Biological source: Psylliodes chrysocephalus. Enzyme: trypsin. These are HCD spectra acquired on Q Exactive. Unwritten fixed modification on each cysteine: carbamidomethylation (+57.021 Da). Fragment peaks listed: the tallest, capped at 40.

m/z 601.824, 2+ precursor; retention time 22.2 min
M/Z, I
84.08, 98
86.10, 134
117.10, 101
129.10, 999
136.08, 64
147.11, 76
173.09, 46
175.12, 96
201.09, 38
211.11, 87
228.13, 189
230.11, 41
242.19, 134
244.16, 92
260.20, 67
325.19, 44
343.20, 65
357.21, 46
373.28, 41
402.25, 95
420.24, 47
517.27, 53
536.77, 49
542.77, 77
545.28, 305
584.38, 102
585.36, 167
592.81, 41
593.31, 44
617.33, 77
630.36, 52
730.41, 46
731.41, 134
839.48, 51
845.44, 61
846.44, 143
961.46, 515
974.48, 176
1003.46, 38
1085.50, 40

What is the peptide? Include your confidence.
LKDDTLDNLR [99%]

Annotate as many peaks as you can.
84.08 immonium K-17, 86.10 immonium L/I, 175.12 y1, 242.19 b2, 357.21 b3, 402.25 y3, 517.27 y4, 536.77 y9-17^2+, 545.28 y9^2+, 593.31 precursor-17^2+, 630.36 y5, 731.41 y6, 846.44 y7, 961.46 y8
Probable co-eluting peptide: VQEDIENNLK, 2+, precursor 601.31. Ions: 147.11 y1, 228.13 b2, 260.20 y2, 617.33 y5, 730.41 y6, 845.44 y7, 974.48 y8